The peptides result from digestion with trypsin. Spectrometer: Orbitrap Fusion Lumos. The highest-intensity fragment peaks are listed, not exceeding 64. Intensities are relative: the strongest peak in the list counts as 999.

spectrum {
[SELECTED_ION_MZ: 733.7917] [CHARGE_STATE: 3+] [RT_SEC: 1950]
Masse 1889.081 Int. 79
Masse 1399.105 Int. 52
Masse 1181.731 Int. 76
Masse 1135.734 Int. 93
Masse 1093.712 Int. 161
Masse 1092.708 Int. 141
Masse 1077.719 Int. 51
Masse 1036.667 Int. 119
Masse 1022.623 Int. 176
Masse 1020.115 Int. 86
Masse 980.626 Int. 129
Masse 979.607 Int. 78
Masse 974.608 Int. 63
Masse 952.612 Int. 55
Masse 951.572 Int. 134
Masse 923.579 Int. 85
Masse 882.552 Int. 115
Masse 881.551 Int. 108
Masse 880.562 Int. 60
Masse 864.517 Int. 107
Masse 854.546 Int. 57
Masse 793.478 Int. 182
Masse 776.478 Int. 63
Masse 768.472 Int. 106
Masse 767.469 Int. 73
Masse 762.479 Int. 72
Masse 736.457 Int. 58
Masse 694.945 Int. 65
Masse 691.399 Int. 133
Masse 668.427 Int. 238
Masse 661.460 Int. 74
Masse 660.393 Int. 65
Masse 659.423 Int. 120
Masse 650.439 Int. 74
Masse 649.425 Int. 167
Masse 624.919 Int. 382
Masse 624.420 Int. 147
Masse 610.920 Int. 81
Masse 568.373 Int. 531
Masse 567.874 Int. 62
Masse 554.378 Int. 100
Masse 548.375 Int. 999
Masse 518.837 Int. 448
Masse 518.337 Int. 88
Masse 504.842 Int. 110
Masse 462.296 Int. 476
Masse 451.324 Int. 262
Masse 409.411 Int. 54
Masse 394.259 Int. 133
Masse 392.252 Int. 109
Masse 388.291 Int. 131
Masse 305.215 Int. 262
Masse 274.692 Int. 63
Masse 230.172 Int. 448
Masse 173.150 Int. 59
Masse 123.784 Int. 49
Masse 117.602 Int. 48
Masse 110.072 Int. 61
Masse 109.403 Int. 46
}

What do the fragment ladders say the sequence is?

Precursor: m/z 733.7917; charge: 3+; neutral mass: 2198.353 Da.

Stepping through the y ions from the C-terminus, beginning from water plus a proton (19.018):
y1 451.324: +432.306 = K(+304.21)
y2 548.375: +97.051 = P
y3 649.425: +101.050 = T
y4 736.457: +87.032 = S
y5 793.478: +57.021 = G
y6 864.517: +71.039 = A
Intact peptide (MH+) less the final y ion: 1334.84 = a stretch of undetermined residues

Beginning at a proton (1.007), read the b ions from the N-terminus:
b ion 923.579: +922.572 = a mass that would fit K(+304.21) + W, after taking off the terminal +304.21
b ion 1036.667: +113.088 = L/I
b ion 1135.734: +99.067 = V

Joining the ladders at b 1135.734 and y 864.517: 200.12 = a mass that would fit L/I + S, or T + V

Sequence with mass gaps: [922.572]LV[200.12]AGSTPK[TMTpro]. I and L are not distinguished.

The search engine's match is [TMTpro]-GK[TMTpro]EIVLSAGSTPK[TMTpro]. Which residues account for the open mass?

The gap of 922.572 is [TMTpro]-GK[TMTpro]E, calculated 922.573.
The gap of 200.12 is LS, calculated 200.116.
The whole peptide comes to 2198.346 Da, against 2198.353 measured.

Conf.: 99%
Matched peaks:
274.692 y(2)^2+
305.215 cleaved tag
451.324 y(1)
462.296 b(3)^2+
518.837 b(4)^2+
548.375 y(2)
568.373 b(5)^2+
624.919 b(6)^2+
649.425 y(3)
659.423 b(7)-H2O^2+
668.427 b(7)^2+
694.945 b(8)-H2O^2+
736.457 y(4)
767.469 b(10)-NH3^2+
793.478 y(5)
864.517 y(6)
923.579 b(3)
1036.667 b(4)
1135.734 b(5)